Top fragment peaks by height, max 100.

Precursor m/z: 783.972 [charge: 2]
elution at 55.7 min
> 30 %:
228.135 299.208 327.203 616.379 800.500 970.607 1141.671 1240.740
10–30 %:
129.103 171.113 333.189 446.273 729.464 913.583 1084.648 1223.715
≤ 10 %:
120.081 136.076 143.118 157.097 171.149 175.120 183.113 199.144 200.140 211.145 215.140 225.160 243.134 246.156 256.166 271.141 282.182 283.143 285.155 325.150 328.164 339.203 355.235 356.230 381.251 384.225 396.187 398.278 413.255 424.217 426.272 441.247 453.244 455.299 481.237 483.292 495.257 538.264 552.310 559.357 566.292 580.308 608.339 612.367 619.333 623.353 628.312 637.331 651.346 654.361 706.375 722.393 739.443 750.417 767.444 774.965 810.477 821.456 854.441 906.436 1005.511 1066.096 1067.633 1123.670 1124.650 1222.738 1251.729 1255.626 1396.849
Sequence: VAGVVGNGLALGILSAR
Reliability: 99%
Elemental formula: C69H123N21O20 | Calculated monoisotopic mass: 1565.9253 Da | Cleavages seen: 15 of 16 | Species: Homo sapiens
Labelled peaks: 129.103 -> internal-GV-CO | 143.118 -> a2 | 157.097 -> internal-GV | 171.113 -> b2 | 171.149 -> internal-VV-CO | 175.120 -> y1 | 199.144 -> internal-VV | 200.140 -> a3 | 228.135 -> b3 | 246.156 -> y2 | 256.166 -> internal-GVV | 271.141 -> internal-VGN | 285.155 -> internal-NGL | 299.208 -> a4 | 327.203 -> b4 | 328.164 -> internal-VGNG | 333.189 -> y3 | 355.235 -> internal-GLAL | 398.278 -> a5 | 426.272 -> b5 | 446.273 -> y4 | 455.299 -> a6 | 483.292 -> b6 | 559.357 -> y5 | 580.308 -> b7-NH3 | 612.367 -> y13-NH3++ | 616.379 -> y6 | 637.331 -> b8-NH3 | 654.361 -> b8 | 729.464 -> y7 | 739.443 -> a9 | 750.417 -> b9-NH3 | 767.444 -> b9 | 774.965 -> p-H2O++ | 800.500 -> y8 | 821.456 -> b10-NH3 | 913.583 -> y9 | 970.607 -> y10 | 1067.633 -> y11-NH3 | 1084.648 -> y11 | 1123.670 -> y12-H2O | 1124.650 -> y12-NH3 | 1141.671 -> y12 | 1222.738 -> y13-H2O | 1223.715 -> y13-NH3 | 1240.740 -> y13

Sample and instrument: Sample source (organism): Homo sapiens. Fragmented using HCD.